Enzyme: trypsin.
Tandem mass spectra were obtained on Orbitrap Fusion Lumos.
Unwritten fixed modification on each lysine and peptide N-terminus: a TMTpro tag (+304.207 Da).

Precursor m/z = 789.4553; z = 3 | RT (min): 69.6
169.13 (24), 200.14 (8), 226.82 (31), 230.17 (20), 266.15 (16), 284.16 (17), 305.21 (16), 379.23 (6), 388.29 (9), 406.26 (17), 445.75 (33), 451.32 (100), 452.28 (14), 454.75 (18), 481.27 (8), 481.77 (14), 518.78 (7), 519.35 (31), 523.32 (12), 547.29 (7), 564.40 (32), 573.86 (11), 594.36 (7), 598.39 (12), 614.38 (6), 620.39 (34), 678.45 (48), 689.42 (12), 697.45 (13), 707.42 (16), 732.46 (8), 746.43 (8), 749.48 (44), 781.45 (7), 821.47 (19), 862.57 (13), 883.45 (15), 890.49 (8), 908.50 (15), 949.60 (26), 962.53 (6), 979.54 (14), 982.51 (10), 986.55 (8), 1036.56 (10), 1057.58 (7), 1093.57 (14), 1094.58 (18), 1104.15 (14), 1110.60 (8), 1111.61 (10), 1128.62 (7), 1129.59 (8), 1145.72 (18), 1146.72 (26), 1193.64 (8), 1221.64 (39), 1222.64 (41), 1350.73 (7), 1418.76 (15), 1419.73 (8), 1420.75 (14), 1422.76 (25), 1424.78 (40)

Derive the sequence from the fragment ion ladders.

Precursor m/z 789.4553 at 3+ works out to 2365.344 Da neutral mass.

y-ion ladder, read starting at the C-terminus, from H2O plus a proton (19.018):
y1 451.32: +432.30 = K(+304.21)
y2 564.40: +113.08 = L/I
y3 678.45: +114.05 = N
y4 749.48: +71.03 = A
y5 862.57: +113.09 = L/I
y6 949.60: +87.03 = S
y8 1145.72: +196.12 = a mass that would fit P + V
Last y -> MH+ (whole peptide): 1220.63 = a gap that this step does not resolve

b series | from N-terminus | start H+ (1.007):
b1 406.26: +405.25 = T with the terminal +304.21
b2 519.35: +113.09 = L/I
b3 620.39: +101.04 = T
b4 707.42: +87.03 = S
b5 821.47: +114.05 = N
b6 908.50: +87.03 = S
b7 979.54: +71.04 = A
b8 1036.56: +57.02 = G
b9 1093.57: +57.01 = G
b10 1221.64: +128.07 = Q

That gives TLTSNSAGGQ[196.12]SLANLK; these steps do not settle the rest. I and L are not distinguished.

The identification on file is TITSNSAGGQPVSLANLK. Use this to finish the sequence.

PV weighs 196.121, for the gap of 196.12.
The peptide's calculated mass is 2365.346 Da.

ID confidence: 0.99
Annotated peaks: 451.32: y1; 678.45: y3; 749.48: y4; 1222.64: b10 iso1; 1221.64: b10; 620.39: b3; 564.40: y2; 519.35: b2; 949.60: y6; 821.47: b5; 1145.72: y8; 1094.58: b9 iso1; 284.16: internal PVS; 406.26: b1; 707.42: b4; 305.21: cleaved tag; 266.15: internal PVS-H2O; 908.50: b6; 979.54: b7; 1093.57: b9; 862.57: y5; 689.42: b4-H2O; 1036.56: b8; 1193.64: a10; 890.49: b6-H2O; 732.46: y4-NH3